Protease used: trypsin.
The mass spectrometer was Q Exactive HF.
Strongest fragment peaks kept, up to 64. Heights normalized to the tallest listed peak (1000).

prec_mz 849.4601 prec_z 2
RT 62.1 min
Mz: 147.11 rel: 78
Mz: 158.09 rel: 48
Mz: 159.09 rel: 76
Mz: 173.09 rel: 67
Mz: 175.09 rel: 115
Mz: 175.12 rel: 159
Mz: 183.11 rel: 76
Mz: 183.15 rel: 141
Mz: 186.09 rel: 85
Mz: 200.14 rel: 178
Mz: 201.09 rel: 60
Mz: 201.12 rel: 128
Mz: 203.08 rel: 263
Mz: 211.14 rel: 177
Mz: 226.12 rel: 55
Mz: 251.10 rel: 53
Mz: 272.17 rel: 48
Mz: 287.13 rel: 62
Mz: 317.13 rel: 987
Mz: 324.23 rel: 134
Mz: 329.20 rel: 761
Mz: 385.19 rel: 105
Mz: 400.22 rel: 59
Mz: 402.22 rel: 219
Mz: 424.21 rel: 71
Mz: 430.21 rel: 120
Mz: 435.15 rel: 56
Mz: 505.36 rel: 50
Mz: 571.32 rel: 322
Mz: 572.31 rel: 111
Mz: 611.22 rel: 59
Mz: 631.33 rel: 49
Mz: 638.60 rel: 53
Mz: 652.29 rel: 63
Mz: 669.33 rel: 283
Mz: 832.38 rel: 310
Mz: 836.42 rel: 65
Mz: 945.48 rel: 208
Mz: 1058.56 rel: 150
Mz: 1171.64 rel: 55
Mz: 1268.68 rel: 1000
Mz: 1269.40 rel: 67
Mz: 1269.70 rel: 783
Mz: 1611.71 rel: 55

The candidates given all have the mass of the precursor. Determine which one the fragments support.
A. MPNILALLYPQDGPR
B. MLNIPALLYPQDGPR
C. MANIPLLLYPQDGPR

C fits best.

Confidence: 0.99
Assignments:
| m/z | ion |
|---|---|
| 158.09 | y1-NH3 |
| 175.09 | a2 |
| 175.12 | y1 |
| 183.15 | IP-CO internal |
| 186.09 | AN internal |
| 203.08 | b2 |
| 211.14 | IP internal |
| 226.12 | PQ internal |
| 272.17 | y2 |
| 317.13 | b3 |
| 324.23 | IPL internal |
| 329.20 | y3 |
| 402.22 | a4 |
| 430.21 | b4 |
| 669.33 | y6 |
| 832.38 | y7 |
| 945.48 | y8 |
| 1058.56 | y9 |
| 1171.64 | y10 |
| 1268.68 | y11 |